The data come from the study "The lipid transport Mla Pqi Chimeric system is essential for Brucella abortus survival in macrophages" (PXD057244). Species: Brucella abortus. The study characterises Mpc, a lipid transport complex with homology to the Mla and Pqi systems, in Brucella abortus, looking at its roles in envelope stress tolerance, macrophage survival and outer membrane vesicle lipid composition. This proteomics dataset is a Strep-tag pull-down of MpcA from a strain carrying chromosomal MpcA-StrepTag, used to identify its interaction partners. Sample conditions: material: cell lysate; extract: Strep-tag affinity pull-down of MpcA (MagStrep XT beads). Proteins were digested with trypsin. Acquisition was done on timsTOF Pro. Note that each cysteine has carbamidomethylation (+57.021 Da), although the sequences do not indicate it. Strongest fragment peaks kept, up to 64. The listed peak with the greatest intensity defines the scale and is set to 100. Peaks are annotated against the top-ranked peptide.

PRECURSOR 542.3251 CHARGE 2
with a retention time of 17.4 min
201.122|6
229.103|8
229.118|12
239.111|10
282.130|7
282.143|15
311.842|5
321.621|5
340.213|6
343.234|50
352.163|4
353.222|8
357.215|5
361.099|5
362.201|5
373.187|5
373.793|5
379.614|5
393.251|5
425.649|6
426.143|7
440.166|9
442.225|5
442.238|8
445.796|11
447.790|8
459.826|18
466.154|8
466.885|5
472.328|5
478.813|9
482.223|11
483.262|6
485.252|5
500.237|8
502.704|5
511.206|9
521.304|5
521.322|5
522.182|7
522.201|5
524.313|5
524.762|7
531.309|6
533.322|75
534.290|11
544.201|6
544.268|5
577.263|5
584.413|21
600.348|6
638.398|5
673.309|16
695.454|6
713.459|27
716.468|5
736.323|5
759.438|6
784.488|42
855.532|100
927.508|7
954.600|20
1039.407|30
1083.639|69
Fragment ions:
343.234,y3 +PVK
584.413,y5 +LK
713.459,y6 +E
784.488,y7 +A
855.532,y8 +A
954.600,y9 +V
229.118,b2 +EV
500.237,b5 +AAE
282.143,b3-H2O
482.223,b5-H2O
201.122,a2
533.322,p-H2O^2+
1083.639,p
Candidate: EVAAELKPVK (very strong, 99%)
Formula: C49H86N12O15 | Precursor mass error: +1.9 ppm | Bonds covered: 6 of 9 | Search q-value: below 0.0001 | Precursor neutral mass: 1082.636 Da | Stretches of unproven order: L6-K7, P8-K10